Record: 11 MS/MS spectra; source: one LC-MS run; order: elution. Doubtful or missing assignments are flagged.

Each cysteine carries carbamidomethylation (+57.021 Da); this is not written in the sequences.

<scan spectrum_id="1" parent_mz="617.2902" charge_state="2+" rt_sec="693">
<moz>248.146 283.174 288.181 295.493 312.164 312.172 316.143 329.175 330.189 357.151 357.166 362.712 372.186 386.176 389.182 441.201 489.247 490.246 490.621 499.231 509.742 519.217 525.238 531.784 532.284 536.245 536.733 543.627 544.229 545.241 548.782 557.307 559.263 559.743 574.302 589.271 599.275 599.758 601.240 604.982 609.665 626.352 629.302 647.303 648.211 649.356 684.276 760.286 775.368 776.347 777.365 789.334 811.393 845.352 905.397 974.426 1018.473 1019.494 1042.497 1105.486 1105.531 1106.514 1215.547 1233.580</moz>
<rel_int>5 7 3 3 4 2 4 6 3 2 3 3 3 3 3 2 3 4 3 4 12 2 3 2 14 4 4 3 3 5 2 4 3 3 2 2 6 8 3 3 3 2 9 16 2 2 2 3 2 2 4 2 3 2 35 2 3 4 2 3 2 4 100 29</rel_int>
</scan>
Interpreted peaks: y4 = 532.284 | y5 +N(+0.98) = 647.303 | y6 +E = 776.347 | y7 +E = 905.397 | y8 +I = 1018.473 | y8^2+ = 509.742 | y9 +S = 1105.531 | b3 +QSI = 329.175 | b9^2+ = 544.229 | y5-H2O = 629.302 | b4-NH3 = 441.201 | b6-H2O = 684.276 | N(+0.98)NR internal = 386.176
Proposed sequence: QSIEEN(+0.98)NRDK [0.95]
PTMs: deamidation on N6
Theoretical neutral mass: 1232.5633 Da
Precursor error: +2.1 ppm
Intensity explained: 28%
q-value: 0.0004

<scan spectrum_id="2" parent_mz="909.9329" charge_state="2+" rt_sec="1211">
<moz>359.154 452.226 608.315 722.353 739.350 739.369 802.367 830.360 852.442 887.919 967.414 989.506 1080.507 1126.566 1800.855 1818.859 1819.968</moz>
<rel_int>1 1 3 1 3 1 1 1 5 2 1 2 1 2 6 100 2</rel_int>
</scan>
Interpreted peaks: y3 +YNR = 452.226 | y5 +GV = 608.315 | y6 +M = 739.350 | y7 +I = 852.442 | y8 +H = 989.506 | y9 +H = 1126.566 | b8 = 830.360 | b9 +H = 967.414 | b10 +I = 1080.507 | b4-H2O = 359.154 | a8 = 802.367 | precursor = 1818.859
Proposed sequence: TSSTTSQHHIMGVYNR [0.90]
PTMs: none
Theoretical neutral mass: 1817.8479 Da
Precursor error: +1.9 ppm
Intensity explained: 91%
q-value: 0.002
Specificity: one end was not made by the enzyme

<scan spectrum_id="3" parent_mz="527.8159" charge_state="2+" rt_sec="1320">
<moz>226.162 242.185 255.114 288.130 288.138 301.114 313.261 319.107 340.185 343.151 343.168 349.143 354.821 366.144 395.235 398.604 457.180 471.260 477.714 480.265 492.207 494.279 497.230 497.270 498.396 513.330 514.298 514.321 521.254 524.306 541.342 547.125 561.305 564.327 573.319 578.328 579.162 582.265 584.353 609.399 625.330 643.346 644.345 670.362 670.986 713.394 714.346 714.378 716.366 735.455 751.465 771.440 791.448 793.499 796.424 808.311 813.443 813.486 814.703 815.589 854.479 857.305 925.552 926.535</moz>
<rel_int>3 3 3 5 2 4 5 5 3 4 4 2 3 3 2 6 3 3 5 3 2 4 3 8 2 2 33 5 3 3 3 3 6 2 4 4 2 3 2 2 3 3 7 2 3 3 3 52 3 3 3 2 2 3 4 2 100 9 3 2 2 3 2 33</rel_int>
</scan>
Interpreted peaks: no ion series assigned
Proposed sequence: not identified

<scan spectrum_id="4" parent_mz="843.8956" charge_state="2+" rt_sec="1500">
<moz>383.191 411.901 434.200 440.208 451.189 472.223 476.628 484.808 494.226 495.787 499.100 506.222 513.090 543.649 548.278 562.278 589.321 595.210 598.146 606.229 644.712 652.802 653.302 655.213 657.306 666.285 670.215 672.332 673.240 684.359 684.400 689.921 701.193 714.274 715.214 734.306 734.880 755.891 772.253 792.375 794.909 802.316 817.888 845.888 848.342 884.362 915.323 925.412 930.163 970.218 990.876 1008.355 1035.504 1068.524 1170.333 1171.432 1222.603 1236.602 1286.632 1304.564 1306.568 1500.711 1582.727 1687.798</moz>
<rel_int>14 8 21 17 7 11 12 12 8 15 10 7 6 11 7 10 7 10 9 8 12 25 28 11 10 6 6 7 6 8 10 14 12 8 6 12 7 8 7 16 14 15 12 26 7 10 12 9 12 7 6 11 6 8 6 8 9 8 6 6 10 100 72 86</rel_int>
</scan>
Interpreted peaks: no ion series assigned
Proposed sequence: no reliable match

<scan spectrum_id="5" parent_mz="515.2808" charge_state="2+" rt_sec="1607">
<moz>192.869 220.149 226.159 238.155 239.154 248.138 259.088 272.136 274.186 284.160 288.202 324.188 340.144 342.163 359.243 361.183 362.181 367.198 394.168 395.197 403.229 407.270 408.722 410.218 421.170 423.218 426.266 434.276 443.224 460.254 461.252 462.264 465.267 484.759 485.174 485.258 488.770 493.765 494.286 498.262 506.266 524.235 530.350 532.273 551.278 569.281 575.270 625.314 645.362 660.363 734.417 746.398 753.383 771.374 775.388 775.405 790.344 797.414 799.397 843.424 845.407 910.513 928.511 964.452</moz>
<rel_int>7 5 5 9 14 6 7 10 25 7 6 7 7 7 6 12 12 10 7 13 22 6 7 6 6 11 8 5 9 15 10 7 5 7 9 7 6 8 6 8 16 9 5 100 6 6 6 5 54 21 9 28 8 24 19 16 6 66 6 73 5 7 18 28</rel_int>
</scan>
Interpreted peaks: y2 +VR = 274.186 | y3 +E = 403.229 | y4 +E = 532.273 | y5 +I = 645.362 | y6 +T = 746.398 | y8 +LS(-18.01) = 928.511 | b3 +TLS(-18.01) = 284.160 | y7-H2O = 797.414 | y8-H2O = 910.513 | b4-H2O = 367.198
Proposed sequence: TLS(-18.01)TIEEVR [0.85]
PTMs: dehydration on S3
Theoretical neutral mass: 1028.5502 Da
Precursor error: -3.1 ppm
Intensity explained: 38%
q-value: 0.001

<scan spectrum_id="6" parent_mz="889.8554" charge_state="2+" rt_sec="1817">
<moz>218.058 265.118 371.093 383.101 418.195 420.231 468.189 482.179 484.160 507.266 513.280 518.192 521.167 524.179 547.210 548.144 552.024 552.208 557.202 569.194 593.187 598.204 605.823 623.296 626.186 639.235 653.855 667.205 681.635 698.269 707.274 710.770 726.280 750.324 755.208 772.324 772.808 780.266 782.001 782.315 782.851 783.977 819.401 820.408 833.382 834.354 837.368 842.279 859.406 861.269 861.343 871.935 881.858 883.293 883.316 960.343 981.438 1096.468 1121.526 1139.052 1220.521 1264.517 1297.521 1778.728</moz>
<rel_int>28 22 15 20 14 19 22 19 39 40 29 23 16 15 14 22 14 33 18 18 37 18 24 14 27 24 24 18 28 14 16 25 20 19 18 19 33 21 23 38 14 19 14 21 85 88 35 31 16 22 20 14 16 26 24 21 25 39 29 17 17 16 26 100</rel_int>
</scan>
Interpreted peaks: y3 +LCK = 420.231 | y4 +S = 507.266 | y7 +PN(+0.98)D = 834.354 | y8 +F = 981.438 | y11 +SDN = 1297.521 | y14^2+ +CYT = 861.343 | b2 +GC = 218.058 | b4 +YT = 482.179 | b5 +S = 569.194 | y13-H2O^2+ = 772.324 | y13-NH3^2+ = 772.808 | b7-H2O = 780.266
Proposed sequence: GCYTSDNFPN(+0.98)DSLCK [0.75]; alternatively GCYTSDN(+0.98)FPNDSLCK [0.05]
The doubt is over which residue is modified.

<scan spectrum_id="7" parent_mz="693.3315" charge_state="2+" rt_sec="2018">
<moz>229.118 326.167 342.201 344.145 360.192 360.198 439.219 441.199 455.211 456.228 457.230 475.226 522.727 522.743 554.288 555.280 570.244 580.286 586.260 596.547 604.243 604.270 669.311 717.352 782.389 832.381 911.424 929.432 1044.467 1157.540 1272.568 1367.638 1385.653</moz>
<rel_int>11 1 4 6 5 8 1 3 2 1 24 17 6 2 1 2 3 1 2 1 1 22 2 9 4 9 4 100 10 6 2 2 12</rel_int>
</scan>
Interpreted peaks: y4 = 360.198 | y5 +N(+0.98) = 475.226 | y6 +E = 604.270 | y7 +I = 717.352 | y8 +D = 832.381 | y9 +P = 929.432 | y10 +D = 1044.467 | y10^2+ = 522.727 | y11 +L = 1157.540 | y12 +D = 1272.568 | b2 +ID = 229.118 | b3 +L = 342.201 | b4 +D = 457.230 | b5 +P = 554.288 | b6 +D = 669.311 | b7 +I = 782.389 | b8 +E = 911.424 | y6-H2O = 586.260 | b4-H2O = 439.219 | precursor = 1385.653 | DLD internal = 344.145 | DLDP internal = 441.199 | PDIE internal = 455.211 | PDIEN(+0.98) internal = 570.244
Proposed sequence: IDLDPDIEN(+0.98)GAGR [0.99]
PTMs: deamidation on N9
Theoretical neutral mass: 1384.6470 Da
Precursor error: +1.0 ppm
Intensity explained: 94%
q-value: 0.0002

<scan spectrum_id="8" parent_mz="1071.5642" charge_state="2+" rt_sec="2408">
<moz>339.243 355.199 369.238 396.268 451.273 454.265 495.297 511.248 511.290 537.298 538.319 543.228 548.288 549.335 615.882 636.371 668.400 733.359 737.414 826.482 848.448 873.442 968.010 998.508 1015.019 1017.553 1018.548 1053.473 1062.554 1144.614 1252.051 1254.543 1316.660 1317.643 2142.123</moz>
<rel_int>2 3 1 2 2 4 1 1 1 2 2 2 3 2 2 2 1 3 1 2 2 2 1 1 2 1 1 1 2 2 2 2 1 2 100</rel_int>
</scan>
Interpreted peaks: y4 = 548.288 | y7 +GGA = 733.359 | y11 = 1144.614 | y13 +GN(+0.98) = 1316.660 | y21^2+ = 1015.019 | b7 = 668.400 | b9 +SA = 826.482 | b11 +GN(+0.98) = 998.508 | b6-H2O = 549.335 | b8-H2O = 737.414 | precursor-H2O^2+ = 1062.554 | precursor = 2142.123
Proposed sequence: LPGVTVTSAGN(+0.98)QIGLGGAPEFR [0.90]
PTMs: deamidation on N11
Theoretical neutral mass: 2141.1117 Da
Precursor error: +1.0 ppm
Intensity explained: 74%
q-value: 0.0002

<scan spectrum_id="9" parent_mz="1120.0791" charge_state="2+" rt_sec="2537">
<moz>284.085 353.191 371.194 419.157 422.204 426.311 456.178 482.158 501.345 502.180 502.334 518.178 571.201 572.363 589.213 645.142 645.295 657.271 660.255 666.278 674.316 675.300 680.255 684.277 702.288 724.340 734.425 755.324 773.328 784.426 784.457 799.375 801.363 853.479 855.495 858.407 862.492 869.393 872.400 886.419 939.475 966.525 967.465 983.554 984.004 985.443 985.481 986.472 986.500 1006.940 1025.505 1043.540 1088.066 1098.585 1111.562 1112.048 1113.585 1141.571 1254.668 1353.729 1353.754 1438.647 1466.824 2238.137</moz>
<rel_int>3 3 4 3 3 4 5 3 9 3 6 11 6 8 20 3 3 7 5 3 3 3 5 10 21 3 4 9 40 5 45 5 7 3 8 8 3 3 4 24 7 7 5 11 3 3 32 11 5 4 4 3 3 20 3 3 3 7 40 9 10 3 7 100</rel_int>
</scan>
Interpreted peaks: y5 = 501.345 | y8 +PDA = 784.457 | y9 +A = 855.495 | y10 +Q = 983.554 | y11 +D = 1098.585 | y13 +GV = 1254.668 | y14 +V = 1353.729 | y15 +L = 1466.824 | b5 = 518.178 | b6 +A = 589.213 | b7 +I = 702.288 | b8 +A = 773.328 | b9 +L = 886.419 | b10 +V = 985.481 | b12 +GV = 1141.571 | y4-H2O = 426.311 | y10-NH3 = 966.525 | b6-H2O = 571.201 | b7-H2O = 684.277 | b8-H2O = 755.324 | b10-H2O = 967.465 | b15-NH3 = 1438.647 | a12 = 1113.585 | precursor-NH3^2+ = 1111.562 | DAIA internal = 371.194
Proposed sequence: SADEDAIALVGVDQAPDAGLLAK [0.99]
PTMs: none
Theoretical neutral mass: 2238.1380 Da
Precursor error: +2.5 ppm
Intensity explained: 57%
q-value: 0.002
Specificity: one end was not made by the enzyme

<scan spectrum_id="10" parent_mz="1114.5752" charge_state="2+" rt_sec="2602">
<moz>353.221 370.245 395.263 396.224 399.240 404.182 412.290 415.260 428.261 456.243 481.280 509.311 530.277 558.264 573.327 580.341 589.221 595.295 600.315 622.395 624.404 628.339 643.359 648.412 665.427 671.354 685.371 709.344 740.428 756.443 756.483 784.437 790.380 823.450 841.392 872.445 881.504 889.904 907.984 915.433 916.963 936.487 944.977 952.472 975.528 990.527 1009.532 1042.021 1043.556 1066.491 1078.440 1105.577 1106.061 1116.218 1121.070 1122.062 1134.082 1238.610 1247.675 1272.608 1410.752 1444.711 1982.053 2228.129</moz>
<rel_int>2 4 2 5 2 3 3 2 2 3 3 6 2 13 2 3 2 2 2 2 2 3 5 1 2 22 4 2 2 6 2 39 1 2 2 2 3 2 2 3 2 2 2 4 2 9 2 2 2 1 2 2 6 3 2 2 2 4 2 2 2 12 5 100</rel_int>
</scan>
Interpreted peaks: y10 = 990.527 | y15 = 1444.711 | b6 = 558.264 | b7 +I = 671.354 | b8 +L = 784.437 | b9 +P = 881.504 | b13 = 1238.610 | y13-H2O = 1272.608 | a6 = 530.277 | a7 = 643.359 | a8 = 756.443 | precursor-H2O^2+ = 1105.577 | precursor-NH3^2+ = 1106.061 | precursor = 2228.129 | PGAGL internal = 396.224
Proposed sequence: VGGLACILPGNAN(+0.98)PGAGLDAYVK [0.45]; alternatively VGGLACILPGN(+0.98)ANPGAGLDAYVK [0.10]
The doubt is over which residue is modified.

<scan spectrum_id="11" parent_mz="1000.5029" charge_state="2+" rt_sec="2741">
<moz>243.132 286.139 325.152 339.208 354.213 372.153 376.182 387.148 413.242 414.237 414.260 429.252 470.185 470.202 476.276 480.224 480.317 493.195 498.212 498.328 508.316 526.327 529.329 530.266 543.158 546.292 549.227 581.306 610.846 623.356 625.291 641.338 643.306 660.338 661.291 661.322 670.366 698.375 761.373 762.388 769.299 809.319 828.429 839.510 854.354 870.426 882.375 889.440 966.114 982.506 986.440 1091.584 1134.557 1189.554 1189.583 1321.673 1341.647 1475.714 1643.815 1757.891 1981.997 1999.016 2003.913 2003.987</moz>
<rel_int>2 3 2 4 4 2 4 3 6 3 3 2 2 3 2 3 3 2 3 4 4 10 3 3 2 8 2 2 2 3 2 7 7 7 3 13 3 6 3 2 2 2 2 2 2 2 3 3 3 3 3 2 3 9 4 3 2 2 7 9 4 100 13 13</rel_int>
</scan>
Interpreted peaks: y3 +DNK = 376.182 | y5 +GL = 546.292 | y6 +N(+0.98) = 661.322 | y10 = 1189.554 | y16 = 1757.891 | b2 +EI = 243.132 | b4 +LG = 413.242 | b5 +I = 526.327 | b7 +DG = 698.375 | y6-H2O = 643.306 | y8-H2O = 870.426 | y9-NH3 = 986.440 | y12-H2O = 1341.647 | b5-H2O = 508.316 | b12-H2O = 1321.673 | a5 = 498.328 | GID internal = 286.139
Proposed sequence: EILGIDGLWDQVN(+0.98)GLDNK [0.95]
PTMs: deamidation on N13
Theoretical neutral mass: 1998.9898 Da
Precursor error: +0.7 ppm
Intensity explained: 27%

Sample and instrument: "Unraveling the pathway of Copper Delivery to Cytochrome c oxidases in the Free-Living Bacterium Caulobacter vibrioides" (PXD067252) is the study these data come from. The biological source of the sample is Caulobacter vibrioides NA1000. Recorded for this sample: strain: NA1000; material: whole cells. The peptides result from digestion with trypsin. Measurements were performed with timsTOF Pro as the instrument.